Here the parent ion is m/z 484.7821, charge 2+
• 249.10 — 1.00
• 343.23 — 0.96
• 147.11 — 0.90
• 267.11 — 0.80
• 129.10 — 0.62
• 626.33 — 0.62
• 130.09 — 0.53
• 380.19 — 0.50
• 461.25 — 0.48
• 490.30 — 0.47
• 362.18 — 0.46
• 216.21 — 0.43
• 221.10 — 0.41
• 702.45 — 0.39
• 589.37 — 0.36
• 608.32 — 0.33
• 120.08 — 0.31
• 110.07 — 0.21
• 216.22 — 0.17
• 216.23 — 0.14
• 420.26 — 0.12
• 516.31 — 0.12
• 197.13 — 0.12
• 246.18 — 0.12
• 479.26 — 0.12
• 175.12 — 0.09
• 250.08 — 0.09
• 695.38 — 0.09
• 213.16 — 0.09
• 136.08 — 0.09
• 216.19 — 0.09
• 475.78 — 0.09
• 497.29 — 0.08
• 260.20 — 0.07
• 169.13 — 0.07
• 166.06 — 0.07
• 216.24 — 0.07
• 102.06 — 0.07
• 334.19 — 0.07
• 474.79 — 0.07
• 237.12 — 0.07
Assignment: EHLVFPVK
Assignment confidence: 99%
PTMs: none; Elemental formula: C47H73N11O11; Mass error: +0.6 ppm; Cleavages seen: 7 of 7; Residues the ladder does not order: none
Peak labels:
• 249.10 — 1.00 <b2-H2O>
• 343.23 — 0.96 <y3>
• 147.11 — 0.90 <y1>
• 267.11 — 0.80 <b2>
• 129.10 — 0.62 <y1-H2O>
• 626.33 — 0.62 <b5>
• 130.09 — 0.53 <y1-NH3>
• 380.19 — 0.50 <b3>
• 461.25 — 0.48 <b4-H2O>
• 490.30 — 0.47 <y4>
• 362.18 — 0.46 <b3-H2O>
• 216.21 — 0.43 <n/a>
• 221.10 — 0.41 <n/a>
• 702.45 — 0.39 <y6>
• 589.37 — 0.36 <y5>
• 608.32 — 0.33 <b5-H2O>
• 120.08 — 0.31 <imm. F>
• 110.07 — 0.21 <imm. H>
• 216.22 — 0.17 <n/a>
• 216.23 — 0.14 <n/a>
• 420.26 — 0.12 <y7 2+>
• 516.31 — 0.12 <n/a>
• 197.13 — 0.12 <int(PV)>
• 246.18 — 0.12 <y2>
• 479.26 — 0.12 <b4>
• 175.12 — 0.09 <n/a>
• 250.08 — 0.09 <n/a>
• 695.38 — 0.09 <n/a>
• 213.16 — 0.09 <int(LV)>
• 136.08 — 0.09 <n/a>
• 216.19 — 0.09 <n/a>
• 475.78 — 0.09 <parent-H2O 2+>
• 497.29 — 0.08 <int(HLVF)>
• 260.20 — 0.07 <n/a>
• 169.13 — 0.07 <int(PV-CO)>
• 166.06 — 0.07 <n/a>
• 216.24 — 0.07 <n/a>
• 102.06 — 0.07 <a1>
• 334.19 — 0.07 <n/a>
• 474.79 — 0.07 <n/a>
• 237.12 — 0.07 <n/a>

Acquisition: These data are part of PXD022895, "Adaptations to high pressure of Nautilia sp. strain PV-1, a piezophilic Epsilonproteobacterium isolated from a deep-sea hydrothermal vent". In terms of species, the sample is from Nautilia sp. PV-1. Sample details: strain: PV-1; material: cells; genome: NZ_CP026530. Protein digestion was performed with trypsin. Data acquired on Q Exactive HF.